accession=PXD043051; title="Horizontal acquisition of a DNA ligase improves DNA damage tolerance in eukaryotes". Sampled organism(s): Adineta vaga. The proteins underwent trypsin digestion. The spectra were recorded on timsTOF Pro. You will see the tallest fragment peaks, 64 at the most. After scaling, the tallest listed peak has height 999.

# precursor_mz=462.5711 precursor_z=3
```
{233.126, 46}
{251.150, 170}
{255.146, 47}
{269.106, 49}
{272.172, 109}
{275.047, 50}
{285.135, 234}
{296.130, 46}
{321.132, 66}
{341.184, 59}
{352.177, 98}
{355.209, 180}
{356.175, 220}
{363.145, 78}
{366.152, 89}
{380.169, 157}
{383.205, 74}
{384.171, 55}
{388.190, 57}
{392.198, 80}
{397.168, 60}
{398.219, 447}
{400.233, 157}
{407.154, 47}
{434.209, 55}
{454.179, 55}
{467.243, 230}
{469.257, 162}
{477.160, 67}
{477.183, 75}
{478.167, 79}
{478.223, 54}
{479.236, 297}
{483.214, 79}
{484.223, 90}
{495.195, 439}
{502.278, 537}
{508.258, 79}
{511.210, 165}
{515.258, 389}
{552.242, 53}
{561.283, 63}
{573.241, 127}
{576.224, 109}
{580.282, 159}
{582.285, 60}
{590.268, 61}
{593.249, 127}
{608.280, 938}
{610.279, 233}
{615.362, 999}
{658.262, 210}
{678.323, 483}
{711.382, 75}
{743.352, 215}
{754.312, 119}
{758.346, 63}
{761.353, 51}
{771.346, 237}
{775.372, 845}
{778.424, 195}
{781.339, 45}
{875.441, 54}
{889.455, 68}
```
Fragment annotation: b2 (251.15) | b6-NH3(2+) (296.13) | y3 (355.21) | int(FHA) (356.18) | int(HGGN) (366.15) | int(LFH) (398.22) | int(NEY) (407.15) | int(LFHA) (469.26) | b5 (479.24) | y4 (502.28) | int(YLFH) (561.28) | a6 (580.28) | b6-H2O (590.27) | b6 (608.28) | y5 (615.36) | a7 (743.35) | b7-NH3 (754.31) | b7 (771.35) | y6 (778.42) | y7-H2O (889.46)
Candidate peptides: {"LHGGNEYLFHAK": "99%"}
Calculated mass: 1384.6888 Da
Intensity explained: 47%
Bond coverage: 6 of 11
Observed mass: 1384.691 Da